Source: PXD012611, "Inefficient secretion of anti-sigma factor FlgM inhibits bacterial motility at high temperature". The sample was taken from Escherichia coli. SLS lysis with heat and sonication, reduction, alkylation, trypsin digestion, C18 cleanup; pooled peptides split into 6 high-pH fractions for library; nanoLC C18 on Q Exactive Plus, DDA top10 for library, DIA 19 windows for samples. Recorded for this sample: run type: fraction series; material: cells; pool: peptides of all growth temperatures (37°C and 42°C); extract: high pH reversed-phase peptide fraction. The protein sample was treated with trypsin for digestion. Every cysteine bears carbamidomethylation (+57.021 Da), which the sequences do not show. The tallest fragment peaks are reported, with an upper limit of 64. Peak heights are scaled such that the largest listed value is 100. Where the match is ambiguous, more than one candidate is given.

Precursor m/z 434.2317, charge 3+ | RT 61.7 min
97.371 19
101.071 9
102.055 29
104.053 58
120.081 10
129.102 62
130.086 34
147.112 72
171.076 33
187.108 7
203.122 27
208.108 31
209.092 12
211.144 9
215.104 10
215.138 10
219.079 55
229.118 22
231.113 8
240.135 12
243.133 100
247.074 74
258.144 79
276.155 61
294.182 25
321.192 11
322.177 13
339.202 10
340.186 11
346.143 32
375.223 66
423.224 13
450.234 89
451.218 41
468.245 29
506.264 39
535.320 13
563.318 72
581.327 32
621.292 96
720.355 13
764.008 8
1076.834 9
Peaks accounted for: y1 +K (147.112); y2 +E (276.155); y3 +V (375.223); y4 +M (506.264); y5 +D (621.292); y6 +V (720.355); b3 +QPL (339.202); b4 +E (468.245); b5 +L (581.327); y1-18 (129.102); y1-17 (130.086); y2-18 (258.144); b2-18 (208.108); b2-17 (209.092); b3-18 (321.192); b3-17 (322.177); b4-18 (450.234); b4-17 (451.218); b5-18 (563.318); a1 (101.071); int(VD-28) (187.108); int(MV-28) (203.122); int(PL) (211.144); int(VD) (215.104); int(LE-28) (215.138); int(DM-28) (219.079); int(VE) (229.118); int(MV) (231.113); int(LE) (243.133); int(DM) (247.074); int(PLE) (340.186); int(VDM) (346.143); Imm-E (102.055); Imm-M (104.053)
Best match: QPLELVDMVEK - 99%
Mods: none; Formula: C57H97N13O19S; Calculated monoisotopic mass: 1299.6744 Da; Mass error: -0.9 ppm; Matched intensity: 90%; Bond coverage: 8 of 10; Source protein: Small ribosomal subunit protein uS9 (rpsI, P0A7X5); Protein positions: 50-60; Taxon: Escherichia coli